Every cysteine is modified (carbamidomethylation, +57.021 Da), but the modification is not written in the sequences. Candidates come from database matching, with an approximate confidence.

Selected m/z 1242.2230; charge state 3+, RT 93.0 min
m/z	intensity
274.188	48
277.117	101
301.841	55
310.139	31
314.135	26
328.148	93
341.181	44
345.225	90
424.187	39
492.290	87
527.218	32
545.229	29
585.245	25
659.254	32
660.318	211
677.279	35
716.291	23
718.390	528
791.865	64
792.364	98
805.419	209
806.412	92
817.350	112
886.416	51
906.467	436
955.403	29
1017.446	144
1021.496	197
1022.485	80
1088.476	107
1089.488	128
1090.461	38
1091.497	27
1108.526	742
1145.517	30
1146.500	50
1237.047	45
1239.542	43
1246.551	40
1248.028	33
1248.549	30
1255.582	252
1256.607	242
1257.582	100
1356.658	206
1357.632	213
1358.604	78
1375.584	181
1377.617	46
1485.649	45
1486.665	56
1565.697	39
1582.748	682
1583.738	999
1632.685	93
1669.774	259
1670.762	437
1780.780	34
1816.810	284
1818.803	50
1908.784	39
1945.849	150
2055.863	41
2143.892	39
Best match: SLTKDDPEMAGTEWAFEFSPETFSDTSPEFAVR
Chance of being right: 0.99
Runners-up: none close
Modified residues: none
Calculated monoisotopic mass: 3723.6563 Da
Error: -2.4 ppm
Matched intensity: 75%
Bonds covered: 21 of 32
Organism: Sordaria macrospora
Precursor neutral mass: 3723.647 Da
Identified fragments: y14 isotope (1583.738), y10 (1108.526), y14 (1582.748), y6 (718.390), y8 (906.467), y16 (1816.810), y15 (1669.774), y11 (1255.582), b6 (660.318), y7 (805.419), y12 (1356.658), y9 (1021.496), b13 (1375.584), y17 (1945.849), b9 (1017.446), b10 isotope (1089.488), b10 (1088.476), internal-FE (277.117), y14^2 isotope (792.364), internal-PET (328.148), y3 (345.225), y4 (492.290), b13-NH3 (1358.604), y14^2 (791.865), b8 (886.416), y2 (274.188), b18 (2055.863), b12 (1246.551), internal-FEF (424.187), y14-NH3 (1565.697), internal-PETFSD (677.279), internal-PET-H2O (310.139), b11 (1145.517), y10-NH3 (1091.497), internal-SPE (314.135)

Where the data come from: Sampled organism(s): Sordaria macrospora. Experimental condition: strain: R19027 (wild type); genotype: wild type; genome: PRJNA391581; material: mycelium; time: 7 days; medium: BMM liquid medium; method: trypsin digestion, pH 8. The sample was digested using trypsin.